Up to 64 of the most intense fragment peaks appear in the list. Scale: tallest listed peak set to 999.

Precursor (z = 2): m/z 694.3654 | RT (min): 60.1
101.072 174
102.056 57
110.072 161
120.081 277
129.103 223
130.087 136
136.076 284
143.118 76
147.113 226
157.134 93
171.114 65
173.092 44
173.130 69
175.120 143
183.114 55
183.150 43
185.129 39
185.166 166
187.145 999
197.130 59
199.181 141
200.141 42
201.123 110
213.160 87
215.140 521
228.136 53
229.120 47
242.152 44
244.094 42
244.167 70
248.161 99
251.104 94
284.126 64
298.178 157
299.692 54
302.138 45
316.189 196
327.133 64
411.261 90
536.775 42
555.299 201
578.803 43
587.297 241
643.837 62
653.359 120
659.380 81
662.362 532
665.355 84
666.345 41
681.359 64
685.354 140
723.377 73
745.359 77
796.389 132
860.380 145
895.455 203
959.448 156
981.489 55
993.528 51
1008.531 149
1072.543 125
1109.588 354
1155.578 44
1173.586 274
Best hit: TLTIVDTGIGM[Oxidation]TK with a sodium ion in place of a proton (+21.982 Da) (unlocalised) (about even, 45%) / TLTLVDTGIGM[Oxidation]TK with a sodium ion in place of a proton (+21.982 Da); the site is not settled (about even, 45%)
Mass alone cannot separate the I and L versions.
Ion assignments, assuming the first: 129.103 (y1-18) | 130.087 (y1-17) | 143.118 (int GI-28) | 147.113 (y1) | 171.114 (int GI) | 185.166 (int IV-28) | 187.145 (a2) | 197.130 (b2-18) | 213.160 (int IV) | 215.140 (b2) | 228.136 (int GIG) | 248.161 (y2) | 298.178 (b3-18) | 316.189 (b3) | 411.261 (b4-18) | 536.775 (y10(2+)) | 555.299 (y11-64(2+)) | 587.297 (y11(2+)) | 643.837 (y12(2+)) | 659.380 (y7-64) | 662.362 (precursor-64(2+)) | 665.355 (b6) | 685.354 (precursor-18(2+)) | 723.377 (y7) | 796.389 (y8-64) | 860.380 (y8) | 895.455 (y9-64) | 959.448 (y9) | 993.528 (b10) | 1072.543 (y10) | 1109.588 (y11-64) | 1155.578 (y11-18) | 1173.586 (y11)

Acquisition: Derived from Homo sapiens. Enzyme: trypsin. Data were collected with HCD fragmentation on Q Exactive HF.